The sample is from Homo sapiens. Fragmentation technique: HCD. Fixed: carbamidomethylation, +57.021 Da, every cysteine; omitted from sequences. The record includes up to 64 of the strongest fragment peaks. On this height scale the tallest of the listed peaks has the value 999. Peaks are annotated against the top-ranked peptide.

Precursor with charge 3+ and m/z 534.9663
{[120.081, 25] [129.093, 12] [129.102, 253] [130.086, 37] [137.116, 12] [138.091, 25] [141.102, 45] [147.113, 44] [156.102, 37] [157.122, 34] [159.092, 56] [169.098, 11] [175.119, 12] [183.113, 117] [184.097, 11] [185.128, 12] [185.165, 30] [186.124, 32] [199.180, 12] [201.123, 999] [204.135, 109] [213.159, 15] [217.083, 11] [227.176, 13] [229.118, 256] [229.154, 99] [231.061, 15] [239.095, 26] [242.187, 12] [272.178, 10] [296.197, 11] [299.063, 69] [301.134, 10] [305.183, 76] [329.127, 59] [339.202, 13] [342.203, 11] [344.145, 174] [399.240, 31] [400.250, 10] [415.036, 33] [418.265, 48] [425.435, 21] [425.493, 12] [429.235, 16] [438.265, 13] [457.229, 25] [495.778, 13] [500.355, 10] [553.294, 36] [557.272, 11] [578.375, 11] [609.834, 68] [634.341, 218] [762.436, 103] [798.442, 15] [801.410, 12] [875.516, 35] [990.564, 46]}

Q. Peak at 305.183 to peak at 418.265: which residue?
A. A difference of 113.082 is observed; it matches leucine or isoleucine (L/I), residue mass 113.084.

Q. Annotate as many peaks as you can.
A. 129.102 y1-H2O; 130.086 y1-NH3; 147.113 y1; 186.124 y2-H2O; 199.180 int. LL-CO; 201.123 y4-NH3 2+; 204.135 y2; 217.083 int. SE; 227.176 int. LL; 229.118 int. DL; 231.061 int. DD; 242.187 int. LK; 305.183 y3; 342.203 int. DLL; 344.145 int. LDD; 418.265 y4; 438.265 y8 2+; 457.229 int. DLLD; 495.778 y9 2+; 553.294 y10 2+; 609.834 y11 2+; 634.341 y6; 762.436 y7; 875.516 y8

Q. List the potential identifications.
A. RDLLDDLKSELTGK
Confidence in the match: 0.90

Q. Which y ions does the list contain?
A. y1, y2, y3, y4, y6, y7, y8, y9, y10 and y11.

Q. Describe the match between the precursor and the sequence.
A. Compared with the calculated m/z (534.9614), the error amounts to +9.1 ppm.

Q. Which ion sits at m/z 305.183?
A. m/z 305.183 is assigned as y3, that is, the last 3 residues (TGK), charge 1+.